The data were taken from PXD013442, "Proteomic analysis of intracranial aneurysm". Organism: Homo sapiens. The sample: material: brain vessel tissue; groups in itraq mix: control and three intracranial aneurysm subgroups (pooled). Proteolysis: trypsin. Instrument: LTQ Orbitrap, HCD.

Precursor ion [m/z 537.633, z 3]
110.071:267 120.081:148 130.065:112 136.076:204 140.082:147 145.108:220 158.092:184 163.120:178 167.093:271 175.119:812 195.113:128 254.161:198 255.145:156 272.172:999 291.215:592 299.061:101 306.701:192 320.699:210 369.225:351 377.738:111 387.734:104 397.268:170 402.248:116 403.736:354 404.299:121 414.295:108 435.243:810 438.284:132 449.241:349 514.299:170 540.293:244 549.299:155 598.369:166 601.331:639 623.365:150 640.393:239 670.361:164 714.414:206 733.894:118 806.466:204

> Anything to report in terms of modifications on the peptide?
Yes, record an iTRAQ 4-plex tag on the N-terminus and carbamidomethylation on C6.

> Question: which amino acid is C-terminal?
Arginine, R.

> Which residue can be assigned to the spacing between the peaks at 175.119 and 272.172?
The gap amounts to 97.053; the matching residue is proline (P) at residue mass 97.053.

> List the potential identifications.
1. [+144.1021]-LRPEPC[+57.0215]ISLEPR [99%]

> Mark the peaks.
272.172 y2+, 175.119 y1+, 601.331 y5+, 369.225 b5++, 449.241 b6++, 540.293 b8-H2O++, 640.393 b4+, 145.108 intact tag, 320.699 b4++, 714.414 y6+, 254.161 y2-H2O+, 158.092 y1-NH3+, 397.268 b2-NH3+, 514.299 y4+, 670.361 b10++, 255.145 y2-NH3+, 549.299 b8++, 623.365 b4-NH3+, 414.295 b2+

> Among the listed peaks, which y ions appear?
y1, y2, y4, y5 and y6.

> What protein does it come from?
Keratinocyte proline-rich protein (KPRP, Q5T749), residues 408 to 419.

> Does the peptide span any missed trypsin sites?
Missed sites: 0.